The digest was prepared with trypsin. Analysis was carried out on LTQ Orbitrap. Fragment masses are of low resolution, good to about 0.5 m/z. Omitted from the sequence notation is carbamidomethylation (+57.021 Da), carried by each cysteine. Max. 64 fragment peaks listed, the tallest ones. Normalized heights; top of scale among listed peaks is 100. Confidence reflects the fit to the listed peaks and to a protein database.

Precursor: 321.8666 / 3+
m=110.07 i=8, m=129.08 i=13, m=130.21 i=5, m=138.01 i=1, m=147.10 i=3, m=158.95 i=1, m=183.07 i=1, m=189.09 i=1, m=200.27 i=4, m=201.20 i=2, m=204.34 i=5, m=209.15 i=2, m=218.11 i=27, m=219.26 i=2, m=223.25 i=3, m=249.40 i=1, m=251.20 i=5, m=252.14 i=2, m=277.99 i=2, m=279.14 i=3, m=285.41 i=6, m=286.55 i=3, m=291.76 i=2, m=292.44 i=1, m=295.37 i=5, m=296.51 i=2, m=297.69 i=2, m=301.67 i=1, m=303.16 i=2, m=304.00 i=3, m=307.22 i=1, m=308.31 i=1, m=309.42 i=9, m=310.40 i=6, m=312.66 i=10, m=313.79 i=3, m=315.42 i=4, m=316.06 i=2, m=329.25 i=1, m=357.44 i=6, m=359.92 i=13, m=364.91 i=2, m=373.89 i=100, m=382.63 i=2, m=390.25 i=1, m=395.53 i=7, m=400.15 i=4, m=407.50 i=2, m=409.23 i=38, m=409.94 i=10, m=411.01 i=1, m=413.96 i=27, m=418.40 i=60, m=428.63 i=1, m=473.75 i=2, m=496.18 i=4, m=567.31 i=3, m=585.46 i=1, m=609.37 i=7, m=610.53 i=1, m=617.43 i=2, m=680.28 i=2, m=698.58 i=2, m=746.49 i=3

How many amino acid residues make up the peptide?
Number of residues: 8.

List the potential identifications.
HIRPLEAK
Confidence in the match: 99%
Next best: none close

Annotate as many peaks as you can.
{"110.07": "imm(H)", "129.08": "y1-H2O", "147.10": "y1", "218.11": "y2", "223.25": "a2", "251.20": "b2", "279.14": "y5++", "309.42": "b5++", "357.44": "y6++", "373.89": "b6++", "409.23": "b7++", "413.96": "y7++", "746.49": "b6"}

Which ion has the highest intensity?
It is b6++ at m/z 373.89: the first 6 residues (HIRPLE), charge 2+.

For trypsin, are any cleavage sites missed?
No, none.

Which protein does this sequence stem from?
Os08g0502800 protein (Os08g0502800, A0A0P0XHR0), residues 290 to 297; it is shared, with other genes numbering 1.